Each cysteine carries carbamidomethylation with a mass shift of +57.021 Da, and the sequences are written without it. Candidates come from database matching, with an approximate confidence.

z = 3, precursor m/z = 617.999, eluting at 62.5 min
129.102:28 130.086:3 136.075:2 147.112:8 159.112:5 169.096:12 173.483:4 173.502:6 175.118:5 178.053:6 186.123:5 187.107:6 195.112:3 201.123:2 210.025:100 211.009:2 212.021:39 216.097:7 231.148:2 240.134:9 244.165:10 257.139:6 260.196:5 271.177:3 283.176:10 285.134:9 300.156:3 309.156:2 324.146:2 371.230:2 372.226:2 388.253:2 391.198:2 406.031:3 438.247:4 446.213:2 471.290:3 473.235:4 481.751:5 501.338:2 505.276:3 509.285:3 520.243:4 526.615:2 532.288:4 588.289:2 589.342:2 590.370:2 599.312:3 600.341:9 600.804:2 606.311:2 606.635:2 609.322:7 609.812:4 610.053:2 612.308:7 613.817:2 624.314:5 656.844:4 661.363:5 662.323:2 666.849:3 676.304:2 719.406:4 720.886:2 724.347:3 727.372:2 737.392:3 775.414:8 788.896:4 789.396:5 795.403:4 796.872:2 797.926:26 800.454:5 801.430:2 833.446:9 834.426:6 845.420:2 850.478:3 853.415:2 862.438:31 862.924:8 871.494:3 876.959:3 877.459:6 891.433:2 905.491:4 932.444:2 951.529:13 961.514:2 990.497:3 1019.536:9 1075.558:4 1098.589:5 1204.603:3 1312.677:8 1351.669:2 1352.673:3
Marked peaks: y1 +K at 147.112 | y2 +P at 244.165 | y4 +GA at 372.226 | y5 +V at 471.290 | y6 +E at 600.341 | y8 +SL at 800.454 | y9 +A at 871.494 | y13 at 1312.677 | y13^2 at 656.844 | y14^2 +K at 720.886 | y16^2 +PG at 797.926 | y16^3 at 532.288 | y17^2 +A at 833.446 | y18^2 +S at 876.959 | b2 +VS at 187.107 | y1-H2O at 129.102 | y1-NH3 at 130.086 | y12-H2O^2 at 599.312 | y16-NH3^2 at 789.396 | b2-H2O at 169.096 | b3-H2O at 240.134 | a2 at 159.112 | int. PGK at 283.176 | y18^2+i at 877.459
Candidate peptides:
1) VSAPGKPSQEASLEVGAPK [0.99]
Calculated monoisotopic mass: 1850.9738 Da; Explained intensity: 29%; Bond coverage: 12 of 18; Protein: AHNAK nucleoprotein 2 (Ahnak2, A0A7N9VR94); Protein's organism: Mus musculus; Observed mass: 1850.975 Da; Termini: one end was not made by the enzyme

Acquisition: Biological source: Mus musculus. Proteins were cut into peptides with trypsin. Tandem mass spectra were obtained on Orbitrap Fusion Lumos by means of HCD fragmentation.